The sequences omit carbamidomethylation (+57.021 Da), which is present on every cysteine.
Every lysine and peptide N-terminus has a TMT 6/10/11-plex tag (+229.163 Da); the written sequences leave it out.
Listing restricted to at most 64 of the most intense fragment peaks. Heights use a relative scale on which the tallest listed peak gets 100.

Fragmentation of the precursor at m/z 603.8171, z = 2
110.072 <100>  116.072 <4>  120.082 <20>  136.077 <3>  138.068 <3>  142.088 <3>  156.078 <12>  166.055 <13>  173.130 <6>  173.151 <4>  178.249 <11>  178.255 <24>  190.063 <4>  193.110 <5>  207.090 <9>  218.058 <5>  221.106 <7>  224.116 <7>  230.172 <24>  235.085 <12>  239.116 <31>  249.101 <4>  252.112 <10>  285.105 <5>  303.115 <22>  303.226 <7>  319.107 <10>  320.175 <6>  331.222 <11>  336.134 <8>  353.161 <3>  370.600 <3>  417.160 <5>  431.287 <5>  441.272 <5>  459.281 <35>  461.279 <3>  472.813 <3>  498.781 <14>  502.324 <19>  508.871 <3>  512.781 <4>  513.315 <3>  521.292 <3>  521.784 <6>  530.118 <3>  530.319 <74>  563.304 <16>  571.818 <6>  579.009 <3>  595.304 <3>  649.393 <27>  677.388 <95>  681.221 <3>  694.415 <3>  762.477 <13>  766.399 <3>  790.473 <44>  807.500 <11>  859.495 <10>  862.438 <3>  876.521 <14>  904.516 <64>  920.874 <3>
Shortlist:
1. TQAFLNHM[Oxidation] (0.98)
PTMs: oxidation on M8
Elemental formula: C50[13C]4H84N13[15N]O15S
Mass error: +10.8 ppm
Share of listed intensity explained: 74%
Bond coverage: 7 of 7
Protein's organism: Desulfitobacterium hafniense
Observed mass: 1205.620 Da
Peak assignments: 110.072 = imm(H), 120.082 = imm(F), 166.055 = y1, 224.116 = internal NH-28, 230.172 = intact tag, 239.116 = y2-64, 252.112 = internal NH, 285.105 = y2-18, 303.115 = y2, 303.226 = a1, 331.222 = b1, 353.161 = y3-64, 417.160 = y3, 431.287 = a2, 441.272 = b2-18, 459.281 = b2, 502.324 = a3, 512.781 = b7-17^2+, 521.292 = b7^2+, 530.319 = b3, 571.818 = p-64^2+, 595.304 = p-17^2+, 649.393 = a4, 677.388 = b4, 762.477 = a5, 790.473 = b5, 876.521 = a6, 904.516 = b6

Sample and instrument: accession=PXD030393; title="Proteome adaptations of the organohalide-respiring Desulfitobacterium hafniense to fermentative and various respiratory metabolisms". The sample was taken from Desulfitobacterium hafniense DCB-2. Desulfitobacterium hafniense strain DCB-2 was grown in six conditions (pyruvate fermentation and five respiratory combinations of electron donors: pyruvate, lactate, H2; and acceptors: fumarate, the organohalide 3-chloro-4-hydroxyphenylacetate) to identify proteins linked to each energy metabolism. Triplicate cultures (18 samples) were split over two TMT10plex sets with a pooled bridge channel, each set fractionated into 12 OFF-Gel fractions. The sample: strain: DCB-2; material: cells; extract: OFF-Gel peptide fraction; fraction: 10. The digest was prepared with trypsin. Acquisition details: instrument Orbitrap Fusion Lumos, fragmentation HCD.